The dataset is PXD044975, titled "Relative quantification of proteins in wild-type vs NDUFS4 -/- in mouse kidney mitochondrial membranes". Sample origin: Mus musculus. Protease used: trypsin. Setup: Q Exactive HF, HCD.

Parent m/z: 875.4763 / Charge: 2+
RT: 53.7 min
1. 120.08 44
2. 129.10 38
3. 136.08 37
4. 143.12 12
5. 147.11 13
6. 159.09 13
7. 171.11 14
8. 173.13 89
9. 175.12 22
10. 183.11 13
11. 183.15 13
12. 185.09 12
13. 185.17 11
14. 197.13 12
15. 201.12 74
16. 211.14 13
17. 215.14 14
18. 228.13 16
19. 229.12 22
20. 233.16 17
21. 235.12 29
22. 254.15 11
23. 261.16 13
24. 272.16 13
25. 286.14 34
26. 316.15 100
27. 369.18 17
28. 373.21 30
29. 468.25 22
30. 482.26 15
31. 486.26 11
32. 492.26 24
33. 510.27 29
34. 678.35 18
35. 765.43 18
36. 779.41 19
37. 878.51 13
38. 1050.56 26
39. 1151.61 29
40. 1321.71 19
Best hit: TVDLGLTGDLGVVHPSLG
Confidence in the match: 99%
Modifications: none | Elemental formula: C77H128N20O26 | Calculated monoisotopic mass: 1748.9309 Da | Intensity explained: 66% | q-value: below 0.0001 | Protein: Complex I assembly factor ACAD9, mitochondrial (Acad9, Q8JZN5) | Taxon: Mus musculus | Termini: one end was not made by the enzyme | Residues whose order the peaks leave open: T1-V2, G8-D9, G11-V13, P15-G18
Matched peaks: y4 373.21 | y5 +H 510.27 | y8 +GVV 765.43 | y9 +L 878.51 | y11 +GD 1050.56 | y12 +T 1151.61 | y14 +GL 1321.71 | b2 +TV 201.12 | b3 +D 316.15 | b5 +LG 486.26 | y2-H2O 171.11 | y5-H2O 492.26 | b2-H2O 183.11 | b5-H2O 468.25 | a2 173.13 | internal PS 185.09 | internal LT-H2O 197.13 | internal LT 215.14 | internal DL 229.12 | internal HP 235.12 | internal GLT-H2O 254.15 | internal GLT 272.16 | internal DLG 286.14